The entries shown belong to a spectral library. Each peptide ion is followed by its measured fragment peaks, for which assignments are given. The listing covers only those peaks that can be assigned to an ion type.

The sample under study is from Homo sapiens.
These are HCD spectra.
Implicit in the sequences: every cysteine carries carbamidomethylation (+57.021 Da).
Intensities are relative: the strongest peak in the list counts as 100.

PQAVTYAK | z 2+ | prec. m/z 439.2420
129.102 43 y1-H2O
130.086 22 y1-NH3
136.076 18 imm Y
143.118 21 int(AV-CO)
147.113 35 y1
171.113 12 int(AV)
198.124 24 a2
218.150 29 y2
226.118 53 b2
254.150 8 int(AVT-H2O)
272.160 6 int(AVT)
297.156 25 b3
336.156 6 int(TYA)
381.213 21 y3
381.710 10 y7-H2O(2+)
396.223 12 b4
430.729 24 p-NH3(2+)
435.225 7 int(AVTY)
479.264 8 b5-H2O
482.261 32 y4
497.272 6 b5
581.327 16 y5
652.366 100 y6
762.419 7 y7-H2O
763.398 34 y7-NH3
780.423 42 y7
ID confidence: high, 99%

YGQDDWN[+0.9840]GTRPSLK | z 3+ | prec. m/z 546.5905
101.071 7 imm Q
129.102 10 y1-H2O
130.086 8 y1-NH3
136.076 100 imm Y
147.113 11 y1
159.092 15 imm W
186.088 5 int(GQ)
193.097 6 a2
221.091 7 b2
379.729 7 y7(2+)
437.243 9 y8(2+)
444.284 5 y4
530.282 10 y9(2+)
587.795 7 y10(2+)
645.308 7 y11(2+)
700.825 8 y12-NH3(2+)
737.849 13 y13(2+)
738.356 14 y13(2+) 13C
758.450 12 y7
873.478 21 y8
1059.551 5 y9
ID confidence: high, 99%